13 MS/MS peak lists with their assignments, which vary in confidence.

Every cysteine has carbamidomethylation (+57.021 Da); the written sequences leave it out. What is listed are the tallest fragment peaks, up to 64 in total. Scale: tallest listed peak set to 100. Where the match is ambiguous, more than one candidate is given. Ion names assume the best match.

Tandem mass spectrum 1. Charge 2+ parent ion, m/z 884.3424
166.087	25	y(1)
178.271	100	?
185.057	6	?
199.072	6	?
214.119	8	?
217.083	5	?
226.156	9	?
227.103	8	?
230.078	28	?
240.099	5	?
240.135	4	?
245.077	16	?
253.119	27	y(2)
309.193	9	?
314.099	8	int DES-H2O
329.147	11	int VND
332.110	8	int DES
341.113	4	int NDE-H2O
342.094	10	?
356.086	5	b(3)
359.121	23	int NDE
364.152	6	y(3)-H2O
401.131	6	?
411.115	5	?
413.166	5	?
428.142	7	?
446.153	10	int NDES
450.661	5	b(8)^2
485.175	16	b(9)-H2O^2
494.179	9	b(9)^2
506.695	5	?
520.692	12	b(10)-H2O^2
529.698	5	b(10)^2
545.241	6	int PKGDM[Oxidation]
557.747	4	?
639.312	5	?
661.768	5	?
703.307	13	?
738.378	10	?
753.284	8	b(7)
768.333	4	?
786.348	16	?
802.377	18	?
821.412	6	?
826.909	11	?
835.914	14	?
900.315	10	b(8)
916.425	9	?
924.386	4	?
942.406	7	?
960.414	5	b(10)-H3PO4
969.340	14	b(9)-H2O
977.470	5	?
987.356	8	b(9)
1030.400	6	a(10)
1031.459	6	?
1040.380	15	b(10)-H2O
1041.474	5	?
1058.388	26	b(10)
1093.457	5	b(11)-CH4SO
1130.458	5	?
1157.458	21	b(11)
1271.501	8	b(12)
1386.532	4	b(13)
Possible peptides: {"SST[Phospho]PKGDM[Oxidation]SAVNDESF": "low, 55%", "SS[Phospho]TPKGDM[Oxidation]SAVNDESF": "very low, 35%", "S[Phospho]STPKGDM[Oxidation]SAVNDESF": "very low, 10%"}
These differ only in where the modification sits.
Observed mass: 1766.670 Da

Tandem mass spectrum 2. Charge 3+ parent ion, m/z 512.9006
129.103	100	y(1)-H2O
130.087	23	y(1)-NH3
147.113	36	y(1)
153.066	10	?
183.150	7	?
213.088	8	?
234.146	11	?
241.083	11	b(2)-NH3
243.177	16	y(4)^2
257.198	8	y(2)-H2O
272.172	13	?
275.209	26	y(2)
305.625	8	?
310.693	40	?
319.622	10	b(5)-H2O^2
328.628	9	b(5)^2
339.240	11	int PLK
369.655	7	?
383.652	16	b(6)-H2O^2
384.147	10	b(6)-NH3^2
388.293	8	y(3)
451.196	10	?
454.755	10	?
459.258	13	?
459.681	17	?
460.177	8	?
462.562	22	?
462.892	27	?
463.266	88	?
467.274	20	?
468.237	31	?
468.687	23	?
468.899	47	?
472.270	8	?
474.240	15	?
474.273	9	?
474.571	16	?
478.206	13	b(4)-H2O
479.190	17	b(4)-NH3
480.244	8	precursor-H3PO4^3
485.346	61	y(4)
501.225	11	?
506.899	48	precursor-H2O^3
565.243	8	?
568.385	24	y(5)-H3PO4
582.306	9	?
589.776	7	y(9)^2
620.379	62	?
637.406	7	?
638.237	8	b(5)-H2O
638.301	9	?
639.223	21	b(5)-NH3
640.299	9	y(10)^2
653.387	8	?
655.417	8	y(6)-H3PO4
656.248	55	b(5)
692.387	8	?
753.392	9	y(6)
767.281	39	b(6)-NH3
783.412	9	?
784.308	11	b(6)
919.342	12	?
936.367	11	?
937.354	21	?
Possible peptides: {"QETHCQST[Phospho]PLKK": "high, 85%", "QETHCQS[Phospho]TPLKK": "very low, 15%"}
These differ only in where the modification sits.
Formula: C60H102N19O24PS; Calculated mass: 1535.6803 Da; Precursor error: -0.2 ppm; Intensity explained: 49%; Observed mass: 1535.680 Da

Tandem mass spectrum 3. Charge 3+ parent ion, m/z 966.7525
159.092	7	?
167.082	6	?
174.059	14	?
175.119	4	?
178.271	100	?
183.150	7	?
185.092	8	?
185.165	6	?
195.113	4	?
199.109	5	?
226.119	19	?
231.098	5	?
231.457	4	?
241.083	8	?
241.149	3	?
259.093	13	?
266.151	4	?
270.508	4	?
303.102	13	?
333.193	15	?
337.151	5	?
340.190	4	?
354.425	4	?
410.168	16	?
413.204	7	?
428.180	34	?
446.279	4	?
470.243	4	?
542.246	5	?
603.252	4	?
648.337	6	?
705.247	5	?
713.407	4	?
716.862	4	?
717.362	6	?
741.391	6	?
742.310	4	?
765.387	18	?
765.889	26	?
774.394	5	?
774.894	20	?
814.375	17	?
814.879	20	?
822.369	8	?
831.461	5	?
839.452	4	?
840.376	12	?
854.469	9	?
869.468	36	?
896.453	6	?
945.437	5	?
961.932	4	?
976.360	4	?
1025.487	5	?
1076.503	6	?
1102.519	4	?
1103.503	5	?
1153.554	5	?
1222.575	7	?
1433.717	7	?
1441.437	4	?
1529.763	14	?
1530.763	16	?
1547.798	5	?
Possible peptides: no peptide assigned
Observed mass: 2897.236 Da

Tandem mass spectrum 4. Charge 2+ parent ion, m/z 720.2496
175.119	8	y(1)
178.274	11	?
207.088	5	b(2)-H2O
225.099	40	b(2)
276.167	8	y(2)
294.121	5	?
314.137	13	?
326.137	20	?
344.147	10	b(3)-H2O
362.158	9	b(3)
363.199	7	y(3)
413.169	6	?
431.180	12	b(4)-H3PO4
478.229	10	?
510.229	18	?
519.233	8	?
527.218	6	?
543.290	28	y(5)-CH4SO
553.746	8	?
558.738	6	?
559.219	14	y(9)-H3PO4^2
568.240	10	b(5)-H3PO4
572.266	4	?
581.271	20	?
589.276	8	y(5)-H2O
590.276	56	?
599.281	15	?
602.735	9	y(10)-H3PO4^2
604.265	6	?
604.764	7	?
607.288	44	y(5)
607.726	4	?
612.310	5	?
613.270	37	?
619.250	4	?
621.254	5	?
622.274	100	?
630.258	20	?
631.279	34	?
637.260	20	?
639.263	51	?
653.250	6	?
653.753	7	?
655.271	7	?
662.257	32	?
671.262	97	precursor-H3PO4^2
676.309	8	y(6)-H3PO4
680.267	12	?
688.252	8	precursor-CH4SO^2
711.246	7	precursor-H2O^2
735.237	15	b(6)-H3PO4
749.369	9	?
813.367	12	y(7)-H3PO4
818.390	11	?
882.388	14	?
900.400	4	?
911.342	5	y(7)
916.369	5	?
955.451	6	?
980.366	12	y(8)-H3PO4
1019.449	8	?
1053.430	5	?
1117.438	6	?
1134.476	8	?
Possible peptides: {"HSHS[Phospho]HS[Phospho]PM[Oxidation]STR": "very high, 99%"}
Formula: C50H80N20O24P2S; Calculated mass: 1438.4850 Da; Precursor error: -0.3 ppm; Intensity explained: 37%; Observed mass: 1438.485 Da

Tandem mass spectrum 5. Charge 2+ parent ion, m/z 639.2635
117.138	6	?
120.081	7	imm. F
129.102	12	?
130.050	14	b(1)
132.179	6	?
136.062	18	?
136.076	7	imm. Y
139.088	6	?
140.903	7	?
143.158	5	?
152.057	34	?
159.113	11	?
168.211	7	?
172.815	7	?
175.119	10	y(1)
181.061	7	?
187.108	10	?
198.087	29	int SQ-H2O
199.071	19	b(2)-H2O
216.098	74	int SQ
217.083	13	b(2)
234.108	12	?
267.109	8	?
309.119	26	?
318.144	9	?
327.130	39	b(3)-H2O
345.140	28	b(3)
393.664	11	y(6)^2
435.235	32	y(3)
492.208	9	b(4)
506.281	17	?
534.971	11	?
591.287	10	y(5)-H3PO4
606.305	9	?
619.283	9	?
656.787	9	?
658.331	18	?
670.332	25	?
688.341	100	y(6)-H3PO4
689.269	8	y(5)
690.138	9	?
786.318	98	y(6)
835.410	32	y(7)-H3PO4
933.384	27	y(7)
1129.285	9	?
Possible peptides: {"[Acetyl]-SSQFPSS[Phospho]PYR": "moderate, 80%", "[Acetyl]-SSQFPS[Phospho]SPYR": "very low, 20%"}
These differ only in where the modification sits.
Observed mass: 1276.512 Da

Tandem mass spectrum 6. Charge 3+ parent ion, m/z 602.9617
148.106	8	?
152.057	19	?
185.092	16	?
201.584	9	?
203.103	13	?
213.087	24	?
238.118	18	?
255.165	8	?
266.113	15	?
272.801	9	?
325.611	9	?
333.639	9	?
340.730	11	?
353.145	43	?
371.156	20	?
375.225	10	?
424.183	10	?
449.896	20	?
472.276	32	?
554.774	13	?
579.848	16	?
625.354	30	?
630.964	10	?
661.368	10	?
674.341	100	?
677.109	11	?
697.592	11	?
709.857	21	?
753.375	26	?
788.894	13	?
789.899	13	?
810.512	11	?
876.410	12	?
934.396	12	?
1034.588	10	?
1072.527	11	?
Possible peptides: no reliable match
Observed mass: 1805.863 Da

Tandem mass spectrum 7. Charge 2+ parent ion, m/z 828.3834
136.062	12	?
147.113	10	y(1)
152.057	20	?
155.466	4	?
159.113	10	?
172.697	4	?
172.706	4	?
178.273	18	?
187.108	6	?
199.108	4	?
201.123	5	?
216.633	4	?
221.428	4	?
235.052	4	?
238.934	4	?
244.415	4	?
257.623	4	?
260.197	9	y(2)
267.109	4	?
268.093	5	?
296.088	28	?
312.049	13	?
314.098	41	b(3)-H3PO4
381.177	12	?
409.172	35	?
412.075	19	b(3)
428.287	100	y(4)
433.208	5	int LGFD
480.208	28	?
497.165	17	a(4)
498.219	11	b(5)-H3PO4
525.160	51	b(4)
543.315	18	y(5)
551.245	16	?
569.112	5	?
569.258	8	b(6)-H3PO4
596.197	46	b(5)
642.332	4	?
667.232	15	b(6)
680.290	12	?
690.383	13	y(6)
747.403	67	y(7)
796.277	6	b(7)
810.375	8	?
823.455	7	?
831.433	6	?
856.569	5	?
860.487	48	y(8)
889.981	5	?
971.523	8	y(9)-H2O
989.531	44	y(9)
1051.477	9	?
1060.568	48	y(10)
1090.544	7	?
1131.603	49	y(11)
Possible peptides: {"[Acetyl]-SS[Phospho]DLAAELGFDPALK": "high, 85%", "[Acetyl]-S[Phospho]SDLAAELGFDPALK": "very low, 15%"}
These differ only in where the modification sits.
Formula: C70H111N16O28P; Calculated mass: 1654.7491 Da; Precursor error: +1.9 ppm; Intensity explained: 66%; Observed mass: 1654.752 Da

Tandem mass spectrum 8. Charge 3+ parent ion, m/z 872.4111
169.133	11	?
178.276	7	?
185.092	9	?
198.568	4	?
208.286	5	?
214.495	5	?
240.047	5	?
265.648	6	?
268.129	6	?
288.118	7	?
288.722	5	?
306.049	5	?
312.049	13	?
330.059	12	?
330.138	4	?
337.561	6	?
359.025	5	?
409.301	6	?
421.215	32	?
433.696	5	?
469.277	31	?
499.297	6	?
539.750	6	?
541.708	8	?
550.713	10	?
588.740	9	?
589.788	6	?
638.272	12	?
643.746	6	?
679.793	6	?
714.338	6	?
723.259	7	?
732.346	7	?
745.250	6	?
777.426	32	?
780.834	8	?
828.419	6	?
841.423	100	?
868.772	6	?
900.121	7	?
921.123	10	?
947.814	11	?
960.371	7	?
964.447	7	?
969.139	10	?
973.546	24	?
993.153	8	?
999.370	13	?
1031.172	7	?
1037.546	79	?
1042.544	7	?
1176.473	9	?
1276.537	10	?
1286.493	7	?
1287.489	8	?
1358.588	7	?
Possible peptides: not identified
Observed mass: 2614.211 Da

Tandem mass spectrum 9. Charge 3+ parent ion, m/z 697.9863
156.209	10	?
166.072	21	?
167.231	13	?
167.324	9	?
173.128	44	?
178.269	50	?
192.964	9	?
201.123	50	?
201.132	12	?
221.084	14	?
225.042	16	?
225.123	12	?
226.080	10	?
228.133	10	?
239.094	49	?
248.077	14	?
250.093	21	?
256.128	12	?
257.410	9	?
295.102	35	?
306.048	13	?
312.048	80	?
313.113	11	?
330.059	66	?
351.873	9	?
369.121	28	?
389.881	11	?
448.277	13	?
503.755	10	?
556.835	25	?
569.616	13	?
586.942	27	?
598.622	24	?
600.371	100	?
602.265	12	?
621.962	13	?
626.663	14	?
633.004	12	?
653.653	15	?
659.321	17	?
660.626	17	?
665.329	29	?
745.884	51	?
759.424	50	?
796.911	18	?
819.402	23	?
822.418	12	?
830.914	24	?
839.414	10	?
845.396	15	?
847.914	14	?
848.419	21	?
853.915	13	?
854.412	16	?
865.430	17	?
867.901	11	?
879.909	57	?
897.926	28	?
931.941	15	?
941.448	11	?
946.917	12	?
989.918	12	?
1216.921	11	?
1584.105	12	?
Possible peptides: none found
Observed mass: 2090.937 Da

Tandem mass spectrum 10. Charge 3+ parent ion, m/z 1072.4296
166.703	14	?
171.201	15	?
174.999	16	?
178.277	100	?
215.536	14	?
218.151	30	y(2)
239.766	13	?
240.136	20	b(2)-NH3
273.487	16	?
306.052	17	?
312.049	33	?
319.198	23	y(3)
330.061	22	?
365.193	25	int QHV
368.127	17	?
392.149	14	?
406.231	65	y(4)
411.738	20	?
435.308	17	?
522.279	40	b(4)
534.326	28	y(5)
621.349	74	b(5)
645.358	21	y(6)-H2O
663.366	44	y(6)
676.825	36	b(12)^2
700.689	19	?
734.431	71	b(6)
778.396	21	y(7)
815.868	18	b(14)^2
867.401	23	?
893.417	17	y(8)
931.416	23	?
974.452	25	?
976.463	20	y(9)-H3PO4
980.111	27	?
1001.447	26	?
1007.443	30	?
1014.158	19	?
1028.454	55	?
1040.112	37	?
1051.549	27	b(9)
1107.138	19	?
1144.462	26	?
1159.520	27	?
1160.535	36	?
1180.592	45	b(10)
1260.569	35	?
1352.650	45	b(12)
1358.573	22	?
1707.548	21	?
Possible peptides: {"KQQHVISTEEGDMM[Oxidation]ETNS[Phospho]T[Phospho]DDEKSTAK": "moderate, 65%", "KQQHVISTEEGDMM[Oxidation]ET[Phospho]NST[Phospho]DDEKSTAK": "very low, 10%", "KQQHVISTEEGDM[Oxidation]MET[Phospho]NST[Phospho]DDEKSTAK": "very low, 10%", "KQQHVISTEEGDMM[Oxidation]ET[Phospho]NS[Phospho]TDDEKSTAK": "very low, 10%"}
These differ only in where the modification sits.
Observed mass: 3214.267 Da

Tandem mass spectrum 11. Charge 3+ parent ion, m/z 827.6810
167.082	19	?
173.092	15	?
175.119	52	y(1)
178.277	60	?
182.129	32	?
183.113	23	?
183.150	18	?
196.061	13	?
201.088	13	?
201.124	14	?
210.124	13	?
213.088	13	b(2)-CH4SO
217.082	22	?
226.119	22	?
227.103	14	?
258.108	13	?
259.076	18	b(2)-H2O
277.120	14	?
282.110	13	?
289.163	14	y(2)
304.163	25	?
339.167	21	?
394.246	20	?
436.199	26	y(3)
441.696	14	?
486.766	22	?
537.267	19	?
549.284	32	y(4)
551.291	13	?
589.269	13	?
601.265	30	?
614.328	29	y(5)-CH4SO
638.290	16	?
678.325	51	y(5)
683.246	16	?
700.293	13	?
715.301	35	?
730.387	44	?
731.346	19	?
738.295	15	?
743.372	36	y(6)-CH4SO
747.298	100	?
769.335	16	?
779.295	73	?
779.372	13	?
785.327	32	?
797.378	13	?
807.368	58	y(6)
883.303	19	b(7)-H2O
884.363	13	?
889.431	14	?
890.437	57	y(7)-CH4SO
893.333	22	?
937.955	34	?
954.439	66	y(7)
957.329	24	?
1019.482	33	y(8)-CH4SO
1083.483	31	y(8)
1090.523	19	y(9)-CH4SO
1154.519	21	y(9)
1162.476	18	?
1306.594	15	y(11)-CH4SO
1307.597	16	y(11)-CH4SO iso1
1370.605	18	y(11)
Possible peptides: {"EM[Oxidation]DTART[Phospho]PLSEAEFEEIM[Oxidation]NR": "moderate, 65%", "EM[Oxidation]DT[Phospho]ARTPLSEAEFEEIM[Oxidation]NR": "very low, 30%"}
These differ only in where the modification sits.
Observed mass: 2480.021 Da

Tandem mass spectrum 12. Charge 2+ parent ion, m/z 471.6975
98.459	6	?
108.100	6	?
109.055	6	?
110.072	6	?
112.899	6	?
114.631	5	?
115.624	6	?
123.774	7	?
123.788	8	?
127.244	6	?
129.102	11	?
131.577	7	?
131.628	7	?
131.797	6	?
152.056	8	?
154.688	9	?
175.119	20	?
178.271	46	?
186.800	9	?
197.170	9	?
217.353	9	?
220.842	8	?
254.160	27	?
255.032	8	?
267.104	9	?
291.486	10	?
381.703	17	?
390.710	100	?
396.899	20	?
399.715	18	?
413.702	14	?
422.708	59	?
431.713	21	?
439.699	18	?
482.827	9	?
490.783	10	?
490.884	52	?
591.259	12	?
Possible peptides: no peptide assigned
Observed mass: 941.380 Da

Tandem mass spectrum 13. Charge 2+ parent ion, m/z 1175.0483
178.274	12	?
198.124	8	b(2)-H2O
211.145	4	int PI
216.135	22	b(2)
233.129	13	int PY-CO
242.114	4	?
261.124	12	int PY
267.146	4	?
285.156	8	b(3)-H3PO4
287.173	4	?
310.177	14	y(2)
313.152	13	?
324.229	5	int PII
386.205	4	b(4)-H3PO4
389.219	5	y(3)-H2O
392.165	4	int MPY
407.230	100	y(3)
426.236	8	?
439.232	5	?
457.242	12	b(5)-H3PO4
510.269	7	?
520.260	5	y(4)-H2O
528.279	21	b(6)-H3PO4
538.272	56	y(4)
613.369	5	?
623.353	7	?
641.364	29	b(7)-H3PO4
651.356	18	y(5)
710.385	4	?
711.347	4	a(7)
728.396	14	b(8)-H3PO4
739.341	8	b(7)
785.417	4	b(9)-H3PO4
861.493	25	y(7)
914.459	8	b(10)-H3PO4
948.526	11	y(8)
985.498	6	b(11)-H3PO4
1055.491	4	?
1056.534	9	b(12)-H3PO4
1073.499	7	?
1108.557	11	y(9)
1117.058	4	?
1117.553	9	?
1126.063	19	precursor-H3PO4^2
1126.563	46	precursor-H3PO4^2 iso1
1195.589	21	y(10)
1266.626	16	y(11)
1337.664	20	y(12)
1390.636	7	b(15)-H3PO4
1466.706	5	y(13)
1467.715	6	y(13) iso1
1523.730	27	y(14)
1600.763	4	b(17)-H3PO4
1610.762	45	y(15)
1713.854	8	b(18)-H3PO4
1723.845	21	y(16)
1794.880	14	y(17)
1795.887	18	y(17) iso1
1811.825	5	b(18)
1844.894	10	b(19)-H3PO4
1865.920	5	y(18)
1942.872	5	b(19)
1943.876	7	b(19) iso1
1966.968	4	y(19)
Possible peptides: {"SKS[Phospho]TAALSGEAASCSPIIMPYK": "moderate, 80%", "SKST[Phospho]AALSGEAASCSPIIMPYK": "very low, 10%", "S[Phospho]KSTAALSGEAASCSPIIMPYK": "very low, 10%"}
These differ only in where the modification sits.
Observed mass: 2348.082 Da

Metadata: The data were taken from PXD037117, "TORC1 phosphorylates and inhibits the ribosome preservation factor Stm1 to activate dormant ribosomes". The study covers Saccharomyces cerevisiae and Homo sapiens. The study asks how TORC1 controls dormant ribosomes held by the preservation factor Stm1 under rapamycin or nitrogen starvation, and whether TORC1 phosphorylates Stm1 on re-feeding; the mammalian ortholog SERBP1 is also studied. Acquisition instrument: Orbitrap Fusion Lumos.